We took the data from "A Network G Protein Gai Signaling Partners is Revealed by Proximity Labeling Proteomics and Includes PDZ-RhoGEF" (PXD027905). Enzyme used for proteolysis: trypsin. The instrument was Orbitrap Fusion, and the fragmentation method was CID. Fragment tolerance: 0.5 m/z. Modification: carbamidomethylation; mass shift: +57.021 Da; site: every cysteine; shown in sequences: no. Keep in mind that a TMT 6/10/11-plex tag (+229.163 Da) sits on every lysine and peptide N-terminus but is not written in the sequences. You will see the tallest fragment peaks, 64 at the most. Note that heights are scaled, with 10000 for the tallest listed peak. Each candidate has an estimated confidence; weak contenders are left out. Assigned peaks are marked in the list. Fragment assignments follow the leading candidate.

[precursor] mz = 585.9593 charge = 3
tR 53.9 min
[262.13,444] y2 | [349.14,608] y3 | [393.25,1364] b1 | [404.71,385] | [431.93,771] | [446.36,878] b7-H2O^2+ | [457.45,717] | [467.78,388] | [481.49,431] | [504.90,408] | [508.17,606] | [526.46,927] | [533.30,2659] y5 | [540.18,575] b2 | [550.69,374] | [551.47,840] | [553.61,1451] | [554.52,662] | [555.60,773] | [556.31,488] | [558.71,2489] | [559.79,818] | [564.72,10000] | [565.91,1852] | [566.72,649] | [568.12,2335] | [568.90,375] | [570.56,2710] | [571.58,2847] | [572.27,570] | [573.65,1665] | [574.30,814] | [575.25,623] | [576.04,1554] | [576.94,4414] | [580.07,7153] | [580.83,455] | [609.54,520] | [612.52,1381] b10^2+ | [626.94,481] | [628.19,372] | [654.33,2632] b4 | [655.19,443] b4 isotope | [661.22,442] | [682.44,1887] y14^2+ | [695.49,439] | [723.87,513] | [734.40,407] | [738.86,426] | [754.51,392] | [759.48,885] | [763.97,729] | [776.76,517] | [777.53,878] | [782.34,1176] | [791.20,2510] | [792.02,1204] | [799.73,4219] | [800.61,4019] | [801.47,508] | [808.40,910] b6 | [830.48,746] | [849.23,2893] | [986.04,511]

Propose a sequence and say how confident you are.
#1 M(diox)FGGPGTASRPSSSR - 0.90

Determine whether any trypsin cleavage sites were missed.
Zero missed sites.

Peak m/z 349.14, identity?
The ion at m/z 349.14 is y3, corresponding to the last 3 residues (SSR), charge 1+.

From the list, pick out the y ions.
y2, y3, y5 and y14.

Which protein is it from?
Vimentin (VIM, P08670), residues 14 to 28.